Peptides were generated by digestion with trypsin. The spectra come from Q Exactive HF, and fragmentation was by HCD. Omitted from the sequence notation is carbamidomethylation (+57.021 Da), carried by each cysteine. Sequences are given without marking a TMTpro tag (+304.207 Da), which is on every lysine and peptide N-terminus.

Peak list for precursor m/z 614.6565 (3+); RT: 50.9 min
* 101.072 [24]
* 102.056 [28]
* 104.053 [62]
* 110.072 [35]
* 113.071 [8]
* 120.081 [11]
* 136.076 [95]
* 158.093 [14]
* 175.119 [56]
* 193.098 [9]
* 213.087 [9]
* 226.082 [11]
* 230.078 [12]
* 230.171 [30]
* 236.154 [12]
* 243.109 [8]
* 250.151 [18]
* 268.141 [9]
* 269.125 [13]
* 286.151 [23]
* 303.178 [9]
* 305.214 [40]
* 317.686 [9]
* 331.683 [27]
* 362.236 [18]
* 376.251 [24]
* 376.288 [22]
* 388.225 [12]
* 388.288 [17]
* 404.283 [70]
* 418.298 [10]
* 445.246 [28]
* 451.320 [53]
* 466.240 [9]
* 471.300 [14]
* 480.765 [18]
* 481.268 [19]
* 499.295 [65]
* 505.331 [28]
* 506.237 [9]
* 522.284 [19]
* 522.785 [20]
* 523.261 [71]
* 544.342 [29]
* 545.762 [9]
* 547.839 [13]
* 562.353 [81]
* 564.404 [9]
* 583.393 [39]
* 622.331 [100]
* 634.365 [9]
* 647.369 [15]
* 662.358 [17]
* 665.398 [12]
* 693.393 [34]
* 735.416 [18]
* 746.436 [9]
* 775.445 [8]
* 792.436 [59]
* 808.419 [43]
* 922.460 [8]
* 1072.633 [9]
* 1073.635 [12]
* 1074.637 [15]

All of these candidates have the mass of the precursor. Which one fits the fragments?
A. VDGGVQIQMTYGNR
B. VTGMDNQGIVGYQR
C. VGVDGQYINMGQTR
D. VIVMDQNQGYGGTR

Answer: B
b and y ion matches: 2 for A, 13 for B, 2 for C and 2 for D.

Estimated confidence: 0.99
Matched peaks: immonium Q 101.072 | immonium M 104.053 | immonium Y 136.076 | y1-17 158.093 | y1 175.119 | internal DN 230.078 | internal NQ 243.109 | y2-17 286.151 | y2 303.178 | intact tag 305.214 | a1 376.288 | b1 404.283 | y3 466.240 | b2 505.331 | y4-17 506.237 | y4 523.261 | b3-18 544.342 | b3 562.353 | y5 622.331 | a4 665.398 | b4 693.393 | y6 735.416 | y7 792.436 | b5 808.419 | b6 922.460